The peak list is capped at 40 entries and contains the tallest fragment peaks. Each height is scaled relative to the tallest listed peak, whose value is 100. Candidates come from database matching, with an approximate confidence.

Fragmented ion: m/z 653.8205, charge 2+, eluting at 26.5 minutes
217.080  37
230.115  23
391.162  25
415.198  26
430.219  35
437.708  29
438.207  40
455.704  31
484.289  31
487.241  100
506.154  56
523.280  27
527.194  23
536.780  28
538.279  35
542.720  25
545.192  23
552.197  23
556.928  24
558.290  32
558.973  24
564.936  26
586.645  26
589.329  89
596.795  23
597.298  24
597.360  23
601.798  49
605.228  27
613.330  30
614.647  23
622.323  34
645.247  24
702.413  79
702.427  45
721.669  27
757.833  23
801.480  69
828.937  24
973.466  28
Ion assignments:
* 217.080 = y2-H2O
* 437.708 = b7++
* 484.289 = internal RVVE
* 487.241 = b8++
* 506.154 = b4
* 523.280 = y9++
* 536.780 = b9++
* 589.329 = y5
* 596.795 = y10++
* 597.298 = y10++ 13C
* 605.228 = b5
* 702.413 = y6
* 801.480 = y7
* 973.466 = b8
Ranked matches:
* NM[Oxidation]DEVLRVVES | 99%
Elemental formula: C53H91N15O21S; Matched intensity: 47%; Bond coverage: 8 of 10; Measured neutral mass: 1305.626 Da; Peptide ends: one end was not made by the enzyme

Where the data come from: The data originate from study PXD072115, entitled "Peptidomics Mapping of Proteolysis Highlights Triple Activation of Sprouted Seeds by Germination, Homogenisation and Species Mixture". Data acquired on timsTOF Pro.